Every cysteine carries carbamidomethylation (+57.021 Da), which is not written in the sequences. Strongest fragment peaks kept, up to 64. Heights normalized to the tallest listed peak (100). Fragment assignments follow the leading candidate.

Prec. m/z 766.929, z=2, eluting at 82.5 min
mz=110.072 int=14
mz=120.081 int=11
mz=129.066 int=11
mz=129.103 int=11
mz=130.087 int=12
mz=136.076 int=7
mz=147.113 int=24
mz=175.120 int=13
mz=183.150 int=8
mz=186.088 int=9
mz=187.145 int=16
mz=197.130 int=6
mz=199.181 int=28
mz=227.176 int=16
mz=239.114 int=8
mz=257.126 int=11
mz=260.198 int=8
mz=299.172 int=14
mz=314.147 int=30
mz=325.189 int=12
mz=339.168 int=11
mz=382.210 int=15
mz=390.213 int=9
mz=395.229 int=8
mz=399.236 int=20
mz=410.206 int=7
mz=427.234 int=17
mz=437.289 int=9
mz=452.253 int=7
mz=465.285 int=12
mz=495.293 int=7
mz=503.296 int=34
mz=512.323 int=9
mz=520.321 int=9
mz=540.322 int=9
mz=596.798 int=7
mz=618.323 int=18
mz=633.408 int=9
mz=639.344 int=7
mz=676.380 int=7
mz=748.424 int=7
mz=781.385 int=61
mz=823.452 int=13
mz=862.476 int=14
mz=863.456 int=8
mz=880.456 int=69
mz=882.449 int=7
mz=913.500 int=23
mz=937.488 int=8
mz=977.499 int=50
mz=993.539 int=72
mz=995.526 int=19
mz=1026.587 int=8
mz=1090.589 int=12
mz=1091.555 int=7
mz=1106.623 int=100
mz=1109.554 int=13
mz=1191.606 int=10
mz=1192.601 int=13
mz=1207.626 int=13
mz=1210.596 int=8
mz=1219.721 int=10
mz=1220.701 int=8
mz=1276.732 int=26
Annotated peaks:
175.120	y1
390.213	y3
503.296	y4
618.323	y5
781.385	y6
880.456	y7
993.539	y8
1106.623	y9
1219.721	y10
1276.732	y11
129.066	b2
257.126	b3
314.147	b4
427.234	b5
540.322	b6
239.114	b3-H2O
410.206	b5-NH3
399.236	a5
512.323	a6
186.088	int QG
299.172	int QGI
136.076	immonium Y
Best candidate: GAQGILLVYDITNR
Probability: 99%
Other candidates: none close
Mods: none
Molecular formula: C68H113N19O21
Monoisotopic mass: 1531.8358 Da
Share of listed intensity explained: 52%
Bond coverage: 11 of 13
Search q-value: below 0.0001
Protein: Ras-related protein Rab-40C (RAB40C, Q96S21)
Protein positions: 86-99
Residues the ladder does not order: G1-A2, T12-N13
Likely co-fragmented peptide: IITHPNFNGNTLDNDIM(+15.99)LIK, charge 3, m/z 767.07; its peaks: y1 147.113, b2 227.176, y2 260.198, b4 465.285, y4 520.321, b6 676.380, b7 823.452, y7 862.476, b8 937.488, y8 977.499, y9 1090.589

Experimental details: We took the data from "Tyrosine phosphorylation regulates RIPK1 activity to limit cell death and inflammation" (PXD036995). The origin of the sample is Homo sapiens. Experimental condition: strain: HEK293T; material: cells; genotype: overexpression of Flag-tagged human RIPK1; treatment: anti-Flag pull-down of Flag-RIPK1; extract: anti-Flag immunoprecipitate, in-gel tryptic digest. The protease here was trypsin. Instrument used: Orbitrap Fusion. Fragmentation used: HCD.